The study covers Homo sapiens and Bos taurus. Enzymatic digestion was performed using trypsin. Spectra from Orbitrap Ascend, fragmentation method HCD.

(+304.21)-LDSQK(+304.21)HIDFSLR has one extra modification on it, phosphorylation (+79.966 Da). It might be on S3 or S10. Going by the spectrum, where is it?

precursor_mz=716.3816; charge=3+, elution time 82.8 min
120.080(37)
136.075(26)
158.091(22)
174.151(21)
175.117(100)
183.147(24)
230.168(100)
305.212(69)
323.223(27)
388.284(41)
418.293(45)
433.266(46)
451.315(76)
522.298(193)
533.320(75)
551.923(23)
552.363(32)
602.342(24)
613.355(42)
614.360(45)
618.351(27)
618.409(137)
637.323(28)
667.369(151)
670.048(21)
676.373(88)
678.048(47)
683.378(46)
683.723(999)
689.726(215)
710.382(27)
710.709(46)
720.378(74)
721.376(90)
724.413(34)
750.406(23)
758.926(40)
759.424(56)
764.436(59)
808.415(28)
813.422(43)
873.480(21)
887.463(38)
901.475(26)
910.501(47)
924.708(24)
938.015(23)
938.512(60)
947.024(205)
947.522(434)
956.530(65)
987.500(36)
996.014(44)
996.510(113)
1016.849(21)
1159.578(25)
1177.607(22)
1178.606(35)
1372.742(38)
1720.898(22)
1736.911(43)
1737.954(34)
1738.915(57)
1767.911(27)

The site that agrees with y4 at 522.298, b8(2+) at 813.422 and y7 at 887.463 is S3 and not S10. The answer is S3, corresponding to (+304.21)-LDS(+79.97)QK(+304.21)HIDFSLR.

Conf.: confident
Peak identities: 175.117 = y1, 522.298 = y4, 637.323 = y5, 750.406 = y6, 887.463 = y7, 724.413 = y9(2+), 418.293 = b1, 533.320 = b2, 813.422 = b8(2+), 158.091 = y1-NH3, 758.926 = y10-H3PO4(2+), 602.342 = b3-H3PO4, 764.436 = b8-H3PO4(2+), 938.015 = b11-H3PO4(2+), 683.723 = p-H3PO4(3+), 710.382 = p-H2O(3+), 710.709 = p-NH3(3+), 120.080 = imm F, 305.212 = cleaved tag, 759.424 = y10-H3PO4(2+) isotope